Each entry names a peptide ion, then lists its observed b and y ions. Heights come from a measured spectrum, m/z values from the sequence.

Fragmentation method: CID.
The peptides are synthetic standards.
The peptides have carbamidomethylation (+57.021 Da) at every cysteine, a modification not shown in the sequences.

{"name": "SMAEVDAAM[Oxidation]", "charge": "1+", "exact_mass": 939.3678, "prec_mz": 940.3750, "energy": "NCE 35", "masses": [419.159,423.154,518.228,522.223,633.255,651.265,704.292,722.303,775.329], "heights": [4,18,9,11,19,7,41,13,100], "assignment": ["b4","y4","b5","y5","b6","y6","b7","y7","b8"]}

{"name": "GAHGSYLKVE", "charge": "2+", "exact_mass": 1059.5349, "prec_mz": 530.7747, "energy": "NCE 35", "masses": [247.129,266.125,323.146,343.666,375.224,398.216,407.714,410.178,457.248,466.745,488.308,502.264,573.242,651.371,686.326,738.403,795.425,814.421,913.489], "heights": [18,11,5,2,10,2,7,4,63,100,7,6,7,6,31,10,27,32,5], "assignment": ["y2","b3","b4","b7^2","y3","y7^2","b8^2","b5","b9^2","y8^2","y4","y9^2","b6","y5","b7","y6","y7","b8","b9"]}

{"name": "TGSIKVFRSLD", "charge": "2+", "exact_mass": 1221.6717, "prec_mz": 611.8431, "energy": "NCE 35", "masses": [246.108,247.129,359.193,368.703,432.751,445.266,487.287,488.782,489.293,490.262,532.809,545.324,561.319,586.356,637.330,733.424,736.399,864.494,889.525,977.578,1064.610], "heights": [15,2,8,2,26,11,7,10,13,25,29,44,13,31,69,8,100,57,5,6,2], "assignment": ["b3","y2","b4","y6^2","y7^2","b8^2","b5","b9^2","y8^2","y4","y9^2","b10^2","y10^2","b6","y5","b7","y6","y7","b8","y8","y9"]}

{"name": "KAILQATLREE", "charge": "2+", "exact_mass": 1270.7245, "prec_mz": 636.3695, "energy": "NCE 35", "masses": [200.139,313.223,423.719,426.307,433.204,480.261,498.322,536.803,546.288,554.366,562.843,572.322,625.403,647.336,718.373,726.451,839.535,846.432,959.516,995.636,1072.600,1124.679,1143.637], "heights": [5,19,1,31,25,3,31,6,18,26,67,7,13,40,92,8,15,100,90,9,54,2,53], "assignment": ["b2","b3","y7^2","b4","y3","y8^2","b9^2","y9^2","y4","b5","b10^2","y10^2","b6","y5","y6","b7","b8","y7","y8","b9","y9","b10","y10"]}

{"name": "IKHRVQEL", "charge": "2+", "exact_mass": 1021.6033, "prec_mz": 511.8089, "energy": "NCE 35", "masses": [242.186,261.145,379.245,381.740,389.203,391.219,446.262,455.267,488.271,535.346,634.415,644.373,762.473,781.432], "heights": [18,1,1,8,3,28,39,38,4,4,6,12,8,100], "assignment": ["b2","y2","b3","b6^2","y3","y6^2","b7^2","y7^2","y4","b4","b5","y5","b6","y6"]}

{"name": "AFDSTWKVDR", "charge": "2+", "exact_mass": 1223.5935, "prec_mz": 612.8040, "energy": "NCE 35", "masses": [175.119,219.113,290.146,334.140,352.198,389.214,402.722,421.172,446.238,503.751,517.309,522.219,577.285,703.389,708.299,804.436,836.394,891.468,935.462,1006.495,1050.489], "heights": [9,11,15,17,8,38,5,6,89,100,55,5,45,73,6,36,3,36,13,63,41], "assignment": ["y1","b2","y2","b3","y5^2","y3","y6^2","b4","y7^2","y8^2","y4","b5","y9^2","y5","b6","y6","b7","y7","b8","y8","b9"]}

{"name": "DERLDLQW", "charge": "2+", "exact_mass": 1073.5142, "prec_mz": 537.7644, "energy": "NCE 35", "masses": [205.097,245.077,315.148,333.156,371.690,401.178,435.719,446.240,480.251,514.262,561.267,629.289,674.351,742.373,830.452,870.432], "heights": [41,2,5,11,2,4,13,5,2,11,2,8,2,19,2,100], "assignment": ["y1","b2","b5^2","y2","b6^2","b3","b7^2","y3","y7^2","b4","y4","b5","y5","b6","y6","b7"]}

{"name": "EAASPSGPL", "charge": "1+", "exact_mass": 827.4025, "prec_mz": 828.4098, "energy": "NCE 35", "masses": [286.176,373.208,456.209,470.261,543.241,557.293,600.262,628.330,697.315], "heights": [4,1,1,100,4,32,16,9,2], "assignment": ["y3","y4","b5","y5","b6","y6","b7","y7","b8"]}

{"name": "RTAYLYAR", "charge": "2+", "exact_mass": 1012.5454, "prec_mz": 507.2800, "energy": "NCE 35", "masses": [175.119,246.156,258.156,329.193,409.219,420.224,492.257,522.303,605.341,685.367,756.404,768.404,839.441,857.452], "heights": [51,5,3,5,10,3,15,11,65,17,44,73,100,94], "assignment": ["y1","y2","b2","b3","y3","b7^2","b4","y4","b5","y5","y6","b6","b7","y7"]}

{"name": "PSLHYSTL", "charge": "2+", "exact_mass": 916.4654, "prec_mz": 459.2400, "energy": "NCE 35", "masses": [132.102,185.092,233.150,298.176,299.653,320.182,343.169,367.198,393.693,410.714,435.235,483.245,598.298,620.304,685.330,733.388,786.378,820.420], "heights": [7,7,54,4,14,16,25,5,65,4,100,28,65,11,49,12,56,19], "assignment": ["y1","b2","y2","b3","b5^2","y3","b6^2","y6^2","b7^2","y7^2","b4","y4","b5","y5","b6","y6","b7","y7"]}

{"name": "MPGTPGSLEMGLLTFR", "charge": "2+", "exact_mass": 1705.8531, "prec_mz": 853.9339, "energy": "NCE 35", "masses": [322.187,387.170,423.235,484.222,536.319,649.403,660.853,706.425,711.376,739.887,741.360,788.414,837.465,870.403,966.508,1001.443,1079.592,1166.624,1171.549,1223.645,1284.633,1320.698,1421.746,1478.767,1575.820], "heights": [2,12,4,1,5,2,37,9,4,1,2,28,14,1,10,2,8,4,2,6,2,100,1,6,2], "assignment": ["y2","b4","y3","b5","y4","y5","y12^2","y6","y13^2","y14^2","b8","y15^2","y7","b9","y8","b10","y9","y10","b12","y11","b13","y12","y13","y14","y15"]}

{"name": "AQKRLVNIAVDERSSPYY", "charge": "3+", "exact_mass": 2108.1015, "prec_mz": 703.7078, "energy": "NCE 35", "masses": [299.195,345.145,348.729,405.751,442.197,462.293,484.299,529.229,547.346,558.254,597.383,604.859,616.261,650.314,669.380,747.431,772.362,790.947,810.494,834.463,882.989,891.463,901.405,923.578,955.510,964.521,994.616,1016.432,1115.500,1186.537,1208.711,1299.622], "heights": [2,5,2,3,33,10,7,4,36,2,3,23,1,1,4,9,5,8,5,76,6,3,18,5,13,100,5,35,30,15,5,1], "assignment": ["b5^2","y2","b6^2","b7^2","y3","b8^2","b4","y4","b10^2","y9^2","b5","b11^2","y5","y11^2","b12^2","b13^2","y6","b14^2","b7","b15^2","b16^2","y15^2","y7","b8","y16^2","b17^2","b9","y8","y9","y10","b11","y11"]}

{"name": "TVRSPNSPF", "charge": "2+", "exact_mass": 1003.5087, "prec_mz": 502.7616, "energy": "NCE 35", "masses": [166.086,201.123,263.139,350.171,357.224,371.696,402.704,420.222,444.257,561.267,648.299,655.352,742.384,804.400], "heights": [2,9,88,16,35,1,7,29,6,3,30,21,100,31], "assignment": ["y1","b2","y2","y3","b3","b7^2","y7^2","b8^2","b4","y5","y6","b6","b7","y7"]}